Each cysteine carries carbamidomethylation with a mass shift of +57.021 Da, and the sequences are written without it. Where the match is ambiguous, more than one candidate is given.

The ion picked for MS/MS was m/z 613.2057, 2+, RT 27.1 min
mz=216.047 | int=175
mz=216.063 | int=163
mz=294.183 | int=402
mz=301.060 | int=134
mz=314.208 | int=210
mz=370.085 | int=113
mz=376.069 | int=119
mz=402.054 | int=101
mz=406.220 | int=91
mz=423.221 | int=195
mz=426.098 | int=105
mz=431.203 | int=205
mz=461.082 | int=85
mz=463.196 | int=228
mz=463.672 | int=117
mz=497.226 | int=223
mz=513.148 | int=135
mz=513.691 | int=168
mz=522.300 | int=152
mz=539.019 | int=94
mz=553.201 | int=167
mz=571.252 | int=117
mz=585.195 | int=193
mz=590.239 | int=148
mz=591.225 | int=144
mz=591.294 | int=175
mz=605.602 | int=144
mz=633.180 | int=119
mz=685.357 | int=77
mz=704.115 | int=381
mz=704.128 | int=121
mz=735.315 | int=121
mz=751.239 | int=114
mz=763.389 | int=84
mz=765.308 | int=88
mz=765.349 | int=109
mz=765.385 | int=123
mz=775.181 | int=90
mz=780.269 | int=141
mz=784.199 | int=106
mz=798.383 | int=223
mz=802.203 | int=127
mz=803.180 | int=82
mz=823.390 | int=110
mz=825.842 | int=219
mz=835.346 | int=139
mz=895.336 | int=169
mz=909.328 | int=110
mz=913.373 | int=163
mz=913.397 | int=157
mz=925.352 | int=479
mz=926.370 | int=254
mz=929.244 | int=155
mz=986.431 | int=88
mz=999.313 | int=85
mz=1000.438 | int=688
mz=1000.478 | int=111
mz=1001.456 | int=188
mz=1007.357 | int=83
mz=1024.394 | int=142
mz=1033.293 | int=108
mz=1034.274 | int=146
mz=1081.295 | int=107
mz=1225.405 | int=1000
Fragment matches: y6 = 925.352, y2 = 294.183, b4 = 704.115, y3 = 423.221, y4 = 522.300, b2 = 301.060, y5 = 765.308, b3 = 461.082, b5 = 803.180
ID: GY[Phospho]CY[Phospho]VEFK
Posterior probability: 0.99
Not ruled out: none
Calculated monoisotopic mass: 1224.3964 Da
Precursor mass error: +0.4 ppm
Share of listed intensity explained: 18%
Precursor neutral mass: 1224.397 Da
Residues whose order the peaks leave open: G1-Y2, F7-K8

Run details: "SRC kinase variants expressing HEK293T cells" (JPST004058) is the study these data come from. The origin of the sample is Homo sapiens. Sample details: strain: HEK293T; material: cell lysate; extract: TiO2 phosphopeptide enrichment. Digestion: trypsin.